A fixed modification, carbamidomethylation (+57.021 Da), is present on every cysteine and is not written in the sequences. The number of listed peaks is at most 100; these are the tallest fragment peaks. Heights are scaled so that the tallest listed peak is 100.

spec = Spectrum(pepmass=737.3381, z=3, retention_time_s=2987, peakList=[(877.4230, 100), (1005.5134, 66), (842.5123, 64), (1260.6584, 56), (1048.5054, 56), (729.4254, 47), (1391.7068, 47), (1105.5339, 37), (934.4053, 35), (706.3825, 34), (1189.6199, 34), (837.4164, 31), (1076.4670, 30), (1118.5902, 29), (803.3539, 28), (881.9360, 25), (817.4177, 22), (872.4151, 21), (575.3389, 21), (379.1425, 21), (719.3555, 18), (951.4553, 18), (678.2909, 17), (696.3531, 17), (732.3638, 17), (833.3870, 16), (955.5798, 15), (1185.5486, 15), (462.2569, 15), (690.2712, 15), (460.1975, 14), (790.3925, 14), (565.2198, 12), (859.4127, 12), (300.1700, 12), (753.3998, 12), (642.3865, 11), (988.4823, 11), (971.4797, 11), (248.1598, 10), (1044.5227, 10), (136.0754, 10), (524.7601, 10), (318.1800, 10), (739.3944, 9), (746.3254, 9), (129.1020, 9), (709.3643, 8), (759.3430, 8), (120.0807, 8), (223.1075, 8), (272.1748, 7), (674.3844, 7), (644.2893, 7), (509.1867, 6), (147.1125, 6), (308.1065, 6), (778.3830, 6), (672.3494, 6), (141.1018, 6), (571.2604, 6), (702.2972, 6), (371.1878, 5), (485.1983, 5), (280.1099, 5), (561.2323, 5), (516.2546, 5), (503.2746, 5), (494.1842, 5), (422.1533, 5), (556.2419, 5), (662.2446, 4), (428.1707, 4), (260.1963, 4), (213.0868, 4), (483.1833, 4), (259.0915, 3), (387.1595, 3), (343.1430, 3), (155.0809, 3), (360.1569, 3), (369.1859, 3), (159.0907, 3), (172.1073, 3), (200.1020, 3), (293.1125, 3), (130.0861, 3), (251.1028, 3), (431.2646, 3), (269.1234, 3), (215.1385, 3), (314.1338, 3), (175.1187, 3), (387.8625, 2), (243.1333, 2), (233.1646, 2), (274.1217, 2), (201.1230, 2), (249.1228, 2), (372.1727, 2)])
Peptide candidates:
1. IWCFAPDTNGPNMMIDVTK: almost certain, 99%
Elemental formula: C97H148N24O29S3 | Precursor mass error: -3.7 ppm | Explained intensity: 26% | Cleavages seen: 11 of 18 | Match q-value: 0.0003 | Source protein: Elongation factor Tu, chloroplastic (PPAR00522_LOCUS3207, A0A6U0UDS7) | Observed mass: 2208.992 Da
Peak identities:
* 120.0807 = imm F
* 129.1020 = y(1)-H2O
* 130.0861 = y(1)-NH3
* 147.1125 = y(1)
* 159.0907 = imm W
* 248.1598 = y(2)
* 269.1234 = NGP internal
* 272.1748 = a(2)
* 300.1700 = b(2)
* 314.1338 = PDT internal
* 343.1430 = PNM internal
* 360.1569 = MID internal
* 379.1425 = CFA internal
* 460.1975 = b(3)
* 462.2569 = y(4)
* 485.1983 = PDTNG internal
* 494.1842 = WCF internal
* 524.7601 = y(9)^2
* 565.2198 = WCFA internal
* 575.3389 = y(5)
* 702.2972 = PNMMID internal
* 706.3825 = y(6)
* 837.4164 = y(7)
* 951.4553 = y(8)
* 1048.5054 = y(9)
* 1105.5339 = y(10)

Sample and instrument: Sampled organism(s): Polytomella sp. SAG 198.80. Proteolytic enzyme: trypsin. The measurements were made on Q Exactive HF.